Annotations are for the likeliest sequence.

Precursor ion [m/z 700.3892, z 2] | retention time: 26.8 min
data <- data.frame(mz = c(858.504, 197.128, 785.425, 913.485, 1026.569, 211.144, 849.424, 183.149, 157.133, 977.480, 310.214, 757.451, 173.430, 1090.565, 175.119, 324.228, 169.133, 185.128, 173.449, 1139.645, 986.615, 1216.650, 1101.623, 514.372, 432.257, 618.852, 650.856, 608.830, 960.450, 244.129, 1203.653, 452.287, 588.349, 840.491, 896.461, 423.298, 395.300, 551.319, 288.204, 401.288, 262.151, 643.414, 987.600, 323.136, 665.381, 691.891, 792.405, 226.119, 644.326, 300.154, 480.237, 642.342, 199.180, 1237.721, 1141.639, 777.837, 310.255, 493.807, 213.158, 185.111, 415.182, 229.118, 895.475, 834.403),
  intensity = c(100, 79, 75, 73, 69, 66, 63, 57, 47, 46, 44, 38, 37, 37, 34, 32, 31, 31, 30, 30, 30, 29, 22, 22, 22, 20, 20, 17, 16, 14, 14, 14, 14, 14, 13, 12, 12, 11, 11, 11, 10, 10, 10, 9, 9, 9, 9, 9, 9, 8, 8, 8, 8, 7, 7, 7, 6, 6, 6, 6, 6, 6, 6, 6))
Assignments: a2 = 169.133; y1 = 175.119; b2 = 197.128; y2 = 262.151; b3 = 310.214; int(PII) = 324.228; a4 = 395.300; b4 = 423.298; y4 = 432.257; int(PIIQ) = 452.287; y10-18^2+ = 480.237; y6 = 588.349; y13-17^2+ = 642.342; y13^2+ = 650.856; y9-64 = 785.425; y8 = 792.405; y9 = 849.424; y10-64 = 913.485; y10-17 = 960.450; y10 = 977.480; y11-64 = 1026.569; y11 = 1090.565; y12 = 1203.653
Candidates, best first:
* VPIIQGGM(ox)GVGISR, 99%
Mods: oxidation on M8
Elemental formula: C60H106N18O18S
Mass error: -1.1 ppm
Bonds covered: 10 of 13
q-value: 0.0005
Protein match: Probable nitronate monooxygenase (CD630_21200, Q185Q7)
Organism: Clostridioides difficile
Observed mass: 1398.764 Da

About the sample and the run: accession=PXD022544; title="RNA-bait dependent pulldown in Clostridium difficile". Taxon: Clostridioides difficile 630. Recorded for this sample: strain: 630; material: cell lysate; extract: RNA-bait pull-down eluate (streptavidin beads). Digestion was done with trypsin. Peptides were fragmented with HCD and the spectra were recorded on Orbitrap Fusion.